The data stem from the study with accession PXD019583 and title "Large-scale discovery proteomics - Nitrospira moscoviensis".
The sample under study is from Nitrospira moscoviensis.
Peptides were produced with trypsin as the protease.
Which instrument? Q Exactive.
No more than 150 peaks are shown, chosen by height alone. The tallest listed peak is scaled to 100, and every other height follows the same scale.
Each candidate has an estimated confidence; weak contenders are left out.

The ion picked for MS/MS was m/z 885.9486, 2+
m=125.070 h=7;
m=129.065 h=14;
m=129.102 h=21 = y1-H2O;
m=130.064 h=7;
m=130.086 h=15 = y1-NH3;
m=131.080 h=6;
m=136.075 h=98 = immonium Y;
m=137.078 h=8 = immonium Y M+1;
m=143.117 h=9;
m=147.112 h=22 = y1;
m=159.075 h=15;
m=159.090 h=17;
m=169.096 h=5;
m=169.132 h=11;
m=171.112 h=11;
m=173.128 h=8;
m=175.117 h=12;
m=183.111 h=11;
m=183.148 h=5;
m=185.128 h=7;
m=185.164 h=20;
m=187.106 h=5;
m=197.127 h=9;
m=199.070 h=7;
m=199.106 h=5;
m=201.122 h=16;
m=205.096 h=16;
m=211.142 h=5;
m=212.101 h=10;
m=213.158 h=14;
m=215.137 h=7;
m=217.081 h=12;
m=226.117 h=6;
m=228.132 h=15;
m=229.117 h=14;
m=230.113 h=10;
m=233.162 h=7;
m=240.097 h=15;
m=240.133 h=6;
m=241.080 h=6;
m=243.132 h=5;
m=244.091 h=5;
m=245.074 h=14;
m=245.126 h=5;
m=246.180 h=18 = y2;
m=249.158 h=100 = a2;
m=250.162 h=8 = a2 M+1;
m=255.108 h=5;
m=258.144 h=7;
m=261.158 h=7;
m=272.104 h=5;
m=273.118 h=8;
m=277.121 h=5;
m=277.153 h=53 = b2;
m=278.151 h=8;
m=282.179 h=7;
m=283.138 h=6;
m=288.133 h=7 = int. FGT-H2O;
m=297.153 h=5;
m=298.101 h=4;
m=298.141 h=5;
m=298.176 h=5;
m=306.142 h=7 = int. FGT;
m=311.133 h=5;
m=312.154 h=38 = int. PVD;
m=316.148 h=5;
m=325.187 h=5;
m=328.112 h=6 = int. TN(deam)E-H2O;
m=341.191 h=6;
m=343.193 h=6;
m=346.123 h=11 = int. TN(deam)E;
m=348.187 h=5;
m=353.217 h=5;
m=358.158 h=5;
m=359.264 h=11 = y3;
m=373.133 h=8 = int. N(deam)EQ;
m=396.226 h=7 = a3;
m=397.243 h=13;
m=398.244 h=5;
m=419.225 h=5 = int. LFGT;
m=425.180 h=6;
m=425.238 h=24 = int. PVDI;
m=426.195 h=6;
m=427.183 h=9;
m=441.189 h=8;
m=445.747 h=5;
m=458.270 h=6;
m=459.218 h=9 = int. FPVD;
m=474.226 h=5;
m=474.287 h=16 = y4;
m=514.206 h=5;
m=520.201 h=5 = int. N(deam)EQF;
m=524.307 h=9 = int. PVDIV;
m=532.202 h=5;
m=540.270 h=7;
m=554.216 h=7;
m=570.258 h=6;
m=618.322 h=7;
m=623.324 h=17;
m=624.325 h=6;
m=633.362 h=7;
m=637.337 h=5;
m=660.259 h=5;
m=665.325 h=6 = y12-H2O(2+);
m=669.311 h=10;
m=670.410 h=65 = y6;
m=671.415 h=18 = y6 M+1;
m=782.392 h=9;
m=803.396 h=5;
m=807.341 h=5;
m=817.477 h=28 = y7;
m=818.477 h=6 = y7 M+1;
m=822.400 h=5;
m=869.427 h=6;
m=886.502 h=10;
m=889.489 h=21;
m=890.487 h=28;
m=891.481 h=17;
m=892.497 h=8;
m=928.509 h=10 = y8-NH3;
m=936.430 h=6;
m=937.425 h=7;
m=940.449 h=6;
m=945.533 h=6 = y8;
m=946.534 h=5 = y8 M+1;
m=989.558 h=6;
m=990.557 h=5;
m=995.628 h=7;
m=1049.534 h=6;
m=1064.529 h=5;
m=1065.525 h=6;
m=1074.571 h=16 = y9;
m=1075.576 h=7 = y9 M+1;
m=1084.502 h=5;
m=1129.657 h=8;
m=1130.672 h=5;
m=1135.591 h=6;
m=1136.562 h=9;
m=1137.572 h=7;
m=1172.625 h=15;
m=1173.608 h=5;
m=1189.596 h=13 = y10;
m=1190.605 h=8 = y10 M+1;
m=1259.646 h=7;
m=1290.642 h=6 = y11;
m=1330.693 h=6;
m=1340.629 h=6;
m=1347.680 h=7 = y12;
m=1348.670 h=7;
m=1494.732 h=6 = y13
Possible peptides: {"YLFGTN(deam)EQFPVDIVK": "secure, 99%"}
Bonds covered: 12 of 14
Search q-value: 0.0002
Protein match: Putative Nitrite oxidoreductase, cytochrome c containing membrane subunit (NITMOv2_3640, A0A0K2GHE3)
Residues: 441-455
Species: Nitrospira moscoviensis
Neutral mass: 1769.883 Da
Order not fixed by the main ion series: Y1-L2, P10-V11